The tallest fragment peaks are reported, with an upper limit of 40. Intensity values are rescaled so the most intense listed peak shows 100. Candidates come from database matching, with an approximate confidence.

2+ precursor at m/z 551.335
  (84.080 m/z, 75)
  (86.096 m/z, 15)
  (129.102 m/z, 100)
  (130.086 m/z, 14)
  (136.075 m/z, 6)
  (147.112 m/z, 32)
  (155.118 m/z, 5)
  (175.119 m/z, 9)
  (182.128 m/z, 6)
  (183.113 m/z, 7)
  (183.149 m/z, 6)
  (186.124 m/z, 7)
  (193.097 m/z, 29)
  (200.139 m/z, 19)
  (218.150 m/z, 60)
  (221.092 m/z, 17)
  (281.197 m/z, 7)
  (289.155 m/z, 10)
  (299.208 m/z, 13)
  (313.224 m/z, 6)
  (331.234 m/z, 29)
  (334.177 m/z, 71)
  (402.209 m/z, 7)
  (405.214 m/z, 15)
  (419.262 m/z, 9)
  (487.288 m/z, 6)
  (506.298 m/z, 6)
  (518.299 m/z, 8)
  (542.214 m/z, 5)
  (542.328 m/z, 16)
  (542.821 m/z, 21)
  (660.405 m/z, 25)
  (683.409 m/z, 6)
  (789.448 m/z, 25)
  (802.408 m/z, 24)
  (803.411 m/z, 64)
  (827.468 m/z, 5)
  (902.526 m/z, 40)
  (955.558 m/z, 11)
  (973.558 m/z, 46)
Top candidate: KALEGALSGKK
Assignment confidence: 0.99
Could also be: none
Elemental formula: C48H88N14O15
Calculated mass: 1100.6554 Da
Intensity explained: 55%
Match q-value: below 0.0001
Measured neutral mass: 1100.655 Da
Marked peaks: 84.080 = imm(K-NH3), 86.096 = imm(L/I), 129.102 = y1-H2O, 130.086 = y1-NH3, 147.112 = y1, 182.128 = b2-H2O, 183.113 = b2-NH3, 200.139 = b2, 313.224 = b3, 419.262 = y4, 487.288 = y10 2+, 542.328 = precursor-H2O 2+, 542.821 = precursor-NH3 2+, 660.405 = y7, 683.409 = b7, 789.448 = y8, 827.468 = b9, 902.526 = y9, 955.558 = b10, 973.558 = y10

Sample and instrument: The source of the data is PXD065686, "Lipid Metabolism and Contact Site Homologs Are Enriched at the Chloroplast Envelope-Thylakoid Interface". Organism: Lathyrus oleraceus. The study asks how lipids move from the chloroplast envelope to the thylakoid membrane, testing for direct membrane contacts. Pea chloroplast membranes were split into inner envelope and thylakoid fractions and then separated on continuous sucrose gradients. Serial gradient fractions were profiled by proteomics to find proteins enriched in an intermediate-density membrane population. Recorded for this sample: material: chloroplast membrane fraction; extract: sucrose gradient membrane fraction, in-gel tryptic digest. The proteins had been digested by trypsin. Instrument for these spectra: Orbitrap Eclipse.